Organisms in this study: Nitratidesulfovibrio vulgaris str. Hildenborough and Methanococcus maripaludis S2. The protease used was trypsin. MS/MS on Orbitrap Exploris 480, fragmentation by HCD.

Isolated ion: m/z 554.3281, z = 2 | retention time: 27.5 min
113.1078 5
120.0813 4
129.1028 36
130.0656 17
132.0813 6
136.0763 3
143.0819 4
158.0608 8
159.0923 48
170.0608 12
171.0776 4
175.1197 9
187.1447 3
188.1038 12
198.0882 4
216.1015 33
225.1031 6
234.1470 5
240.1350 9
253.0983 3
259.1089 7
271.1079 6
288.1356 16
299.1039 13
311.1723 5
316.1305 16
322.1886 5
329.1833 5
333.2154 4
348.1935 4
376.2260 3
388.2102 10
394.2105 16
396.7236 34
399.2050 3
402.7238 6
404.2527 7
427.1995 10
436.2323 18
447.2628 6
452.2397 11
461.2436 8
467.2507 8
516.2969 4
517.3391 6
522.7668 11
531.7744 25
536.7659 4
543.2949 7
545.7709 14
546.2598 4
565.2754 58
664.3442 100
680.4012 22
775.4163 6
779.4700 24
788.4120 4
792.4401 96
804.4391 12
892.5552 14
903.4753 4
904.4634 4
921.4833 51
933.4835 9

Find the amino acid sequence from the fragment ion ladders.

The 2+ precursor ion, m/z 554.3281, has neutral mass 1106.642 Da.

y fragments, read from the C-terminus, starting with one water and one proton (19.018):
y2 234.1470: +215.1292 = possibly K + S (order not shown)
y3 333.2154: +99.0684 = V
y4 404.2527: +71.0373 = A
y5 517.3391: +113.0864 = L/I
y6 680.4012: +163.0621 = Y
y7 779.4700: +99.0688 = V
y8 892.5552: +113.0852 = L/I
Gap between the last y ion and the whole peptide (MH+): 215.09 = possibly N + T, or Q + S (order not shown)

b series, read from the N-terminus, beginning at a proton (1.007):
b2 216.1015: +215.0942 = possibly N + T, or Q + S (order not shown)
b3 329.1833: +113.0818 = L/I

These steps get as far as [215.0942]LVYLAV[215.1292], leaving the gaps open. L is written for L/I.

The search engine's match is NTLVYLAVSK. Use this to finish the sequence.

215.0942 = NT (calculated 215.091)
215.1292 = SK (calculated 215.127)
Calculated mass 1106.634 Da; observed 1106.642 Da.

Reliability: high, 99%
Fragment matches: 129.1028 y1-H2O, 136.0763 imm Y, 188.1038 a2, 198.0882 b2-H2O, 216.1015 b2, 234.1470 y2, 311.1723 b3-H2O, 329.1833 b3, 333.2154 y3, 404.2527 y4, 517.3391 y5, 680.4012 y6, 779.4700 y7, 892.5552 y8